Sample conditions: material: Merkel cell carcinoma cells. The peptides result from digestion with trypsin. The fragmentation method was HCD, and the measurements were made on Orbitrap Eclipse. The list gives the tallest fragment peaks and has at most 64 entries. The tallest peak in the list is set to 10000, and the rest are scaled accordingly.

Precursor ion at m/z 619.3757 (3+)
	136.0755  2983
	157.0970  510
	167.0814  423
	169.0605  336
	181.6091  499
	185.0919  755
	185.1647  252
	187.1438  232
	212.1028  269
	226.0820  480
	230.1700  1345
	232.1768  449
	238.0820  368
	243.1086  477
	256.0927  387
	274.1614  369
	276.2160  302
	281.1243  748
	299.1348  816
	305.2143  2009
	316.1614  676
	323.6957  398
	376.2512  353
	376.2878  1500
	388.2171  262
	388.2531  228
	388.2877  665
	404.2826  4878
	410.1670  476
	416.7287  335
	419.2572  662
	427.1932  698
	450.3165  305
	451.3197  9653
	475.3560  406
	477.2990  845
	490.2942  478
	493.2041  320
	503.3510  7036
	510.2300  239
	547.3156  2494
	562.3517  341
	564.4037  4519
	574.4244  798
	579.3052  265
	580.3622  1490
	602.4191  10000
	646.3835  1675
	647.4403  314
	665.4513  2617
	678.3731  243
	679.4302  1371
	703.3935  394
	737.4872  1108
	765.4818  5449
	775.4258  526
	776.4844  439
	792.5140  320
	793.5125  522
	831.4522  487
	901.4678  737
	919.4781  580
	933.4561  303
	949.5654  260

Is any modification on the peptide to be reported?
Yes, the peptide bears a TMTpro tag on the N-terminus and a TMTpro tag on K11.

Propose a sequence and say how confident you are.
[TMTpro]-VVVYPSNQTLK[TMTpro]
Reliability: firm

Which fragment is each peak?
451.3197 y(1) | 564.4037 y(2) | 665.4513 y(3) | 793.5125 y(4) | 404.2826 b(1) | 503.3510 b(2) | 602.4191 b(3) | 765.4818 b(4) | 949.5654 b(6) | 647.4403 y(3)-H2O | 776.4844 y(4)-NH3 | 388.2531 y(4)-H2O^2 | 376.2878 a(1) | 475.3560 a(2) | 574.4244 a(3) | 737.4872 a(4) | 157.0970 internal PS-CO | 167.0814 internal PS-H2O | 185.0919 internal PS | 243.1086 internal NQ | 281.1243 internal PSN-H2O | 299.1348 internal PSN | 427.1932 internal PSNQ | 136.0755 Y immonium | 305.2143 whole tag

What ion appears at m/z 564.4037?
m/z 564.4037 is due to y(2), that is, the last 2 residues (LK), charge 1+.

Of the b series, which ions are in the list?
b1, b2, b3, b4 and b6.

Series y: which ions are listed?
y1, y2, y3 and y4.